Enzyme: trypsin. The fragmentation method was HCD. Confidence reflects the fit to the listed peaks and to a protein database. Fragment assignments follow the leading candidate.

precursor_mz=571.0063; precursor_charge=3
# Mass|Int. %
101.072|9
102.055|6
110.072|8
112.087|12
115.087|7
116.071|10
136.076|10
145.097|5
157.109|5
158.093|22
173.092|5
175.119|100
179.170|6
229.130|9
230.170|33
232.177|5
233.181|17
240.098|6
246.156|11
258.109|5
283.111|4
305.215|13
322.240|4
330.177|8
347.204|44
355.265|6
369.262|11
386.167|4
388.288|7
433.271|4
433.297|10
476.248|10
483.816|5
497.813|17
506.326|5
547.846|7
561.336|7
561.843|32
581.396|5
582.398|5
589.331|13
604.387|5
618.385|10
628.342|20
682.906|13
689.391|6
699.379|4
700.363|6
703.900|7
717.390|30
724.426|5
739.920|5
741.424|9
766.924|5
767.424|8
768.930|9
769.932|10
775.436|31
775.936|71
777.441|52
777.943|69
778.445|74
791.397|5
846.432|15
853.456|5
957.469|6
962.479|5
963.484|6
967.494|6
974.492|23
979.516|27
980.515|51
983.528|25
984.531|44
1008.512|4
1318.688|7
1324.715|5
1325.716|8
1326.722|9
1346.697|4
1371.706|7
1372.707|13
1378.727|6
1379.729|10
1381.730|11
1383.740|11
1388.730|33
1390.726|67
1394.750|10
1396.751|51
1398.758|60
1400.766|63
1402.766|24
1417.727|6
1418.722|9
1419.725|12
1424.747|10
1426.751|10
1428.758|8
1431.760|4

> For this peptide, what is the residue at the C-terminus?
Arginine, symbol R.

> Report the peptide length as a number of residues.
9 residues in total.

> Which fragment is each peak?
175.119 -> y1; 347.204 -> y3; 561.843 -> b4²⁺; 717.390 -> y6; 974.492 -> y8; 158.093 -> y1-NH3; 497.813 -> b3²⁺; 846.432 -> y7; 589.331 -> y5; 682.906 -> b6²⁺; 305.215 -> intact tag; 112.087 -> imm. R-NH3; 369.262 -> b1²⁺; 246.156 -> y2; 618.385 -> b5²⁺; 476.248 -> y4; 229.130 -> y2-NH3; 101.072 -> imm. Q; 330.177 -> y3-NH3; 102.055 -> imm. E; 700.363 -> y6-NH3; 957.469 -> y8-NH3; 157.109 -> y1-H2O; 724.426 -> b7-H2O²⁺; 386.167 -> QEQ internal; 699.379 -> y6-H2O

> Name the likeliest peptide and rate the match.
[TMTpro]-K[TMTpro]QEQLETAR
P(correct): 99%

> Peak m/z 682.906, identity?
The peak at m/z 682.906 comes from b6²⁺, that is, the first 6 residues (KQEQLE), charge 2+.

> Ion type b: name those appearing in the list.
b1, b3, b4, b5 and b6.

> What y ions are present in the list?
y1, y2, y3, y4, y5, y6, y7 and y8.